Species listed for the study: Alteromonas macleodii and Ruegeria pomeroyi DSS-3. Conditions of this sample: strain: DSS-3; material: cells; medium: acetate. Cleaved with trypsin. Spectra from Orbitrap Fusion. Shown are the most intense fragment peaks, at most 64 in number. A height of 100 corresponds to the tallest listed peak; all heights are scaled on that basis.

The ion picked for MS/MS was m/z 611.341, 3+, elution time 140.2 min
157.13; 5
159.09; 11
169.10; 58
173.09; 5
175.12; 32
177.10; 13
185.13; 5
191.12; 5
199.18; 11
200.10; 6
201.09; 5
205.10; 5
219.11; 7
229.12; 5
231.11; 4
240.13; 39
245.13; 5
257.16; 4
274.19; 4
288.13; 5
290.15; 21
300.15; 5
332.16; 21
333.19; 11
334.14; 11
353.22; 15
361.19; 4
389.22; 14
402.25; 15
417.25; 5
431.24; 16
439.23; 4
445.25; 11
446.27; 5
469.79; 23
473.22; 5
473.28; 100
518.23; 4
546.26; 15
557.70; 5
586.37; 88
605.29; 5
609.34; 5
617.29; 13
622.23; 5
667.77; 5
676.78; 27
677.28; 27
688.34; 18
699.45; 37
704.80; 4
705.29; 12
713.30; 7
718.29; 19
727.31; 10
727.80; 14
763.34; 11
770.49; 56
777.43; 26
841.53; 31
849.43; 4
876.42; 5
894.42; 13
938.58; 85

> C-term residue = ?
Arginine, symbol R.

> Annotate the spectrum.
175.12: y1 +R, 274.19: y2 +V, 402.25: y3 +Q, 473.28: y4 +A, 586.37: y5 +L, 699.45: y6 +L, 770.49: y7 +A, 841.53: y8 +A, 938.58: y9 +P, 469.79: y9++, 290.15: b3 +AAF, 361.19: b4 +A, 257.16: y2-NH3, 763.34: b8-H2O, 876.42: b9-H2O, 333.19: a4, 157.13: int(AL-CO), 169.10: int(PA), 185.13: int(AL), 191.12: int(AF-CO), 200.10: int(AQ), 219.11: int(AF), 240.13: int(PAA), 334.14: int(FAD), 353.22: int(LPAA)

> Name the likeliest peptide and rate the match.
AAFADFTGLPAALLAQVR
Estimated confidence: 0.99

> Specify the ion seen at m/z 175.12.
mz=175.12; ion=y1; description=the last residue (R), charge 1+